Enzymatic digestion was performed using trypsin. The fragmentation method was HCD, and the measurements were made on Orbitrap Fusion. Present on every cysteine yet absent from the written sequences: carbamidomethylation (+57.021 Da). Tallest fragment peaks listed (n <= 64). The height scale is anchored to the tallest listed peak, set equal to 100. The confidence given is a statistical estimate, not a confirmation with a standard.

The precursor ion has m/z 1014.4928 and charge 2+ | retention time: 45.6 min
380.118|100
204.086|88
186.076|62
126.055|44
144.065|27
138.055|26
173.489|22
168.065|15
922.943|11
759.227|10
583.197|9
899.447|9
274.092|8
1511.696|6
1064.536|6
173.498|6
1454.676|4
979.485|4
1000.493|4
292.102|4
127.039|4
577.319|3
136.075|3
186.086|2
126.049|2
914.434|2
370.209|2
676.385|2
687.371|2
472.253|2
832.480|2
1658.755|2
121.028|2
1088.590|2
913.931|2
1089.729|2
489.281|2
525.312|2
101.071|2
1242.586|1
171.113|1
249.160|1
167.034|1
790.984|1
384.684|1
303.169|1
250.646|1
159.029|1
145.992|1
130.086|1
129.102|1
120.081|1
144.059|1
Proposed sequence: LAQGFGPDNQTPDYTYLK
Posterior probability: 90%
PTMs: none
Chemical formula: C92H134N22O30
Theoretical neutral mass: 2026.9636 Da
Precursor error: +3.7 ppm
Bond coverage: 7 of 17
Measured neutral mass: 2026.971 Da
Termini: one end was not made by the enzyme
Annotated peaks:
101.071	Q immonium
120.081	F immonium
129.102	y1-H2O
130.086	y1-NH3
136.075	Y immonium
370.209	b4
687.371	y5
899.447	y7
1000.493	y8
1242.586	y10
1454.676	y12
1511.696	y13
1658.755	y14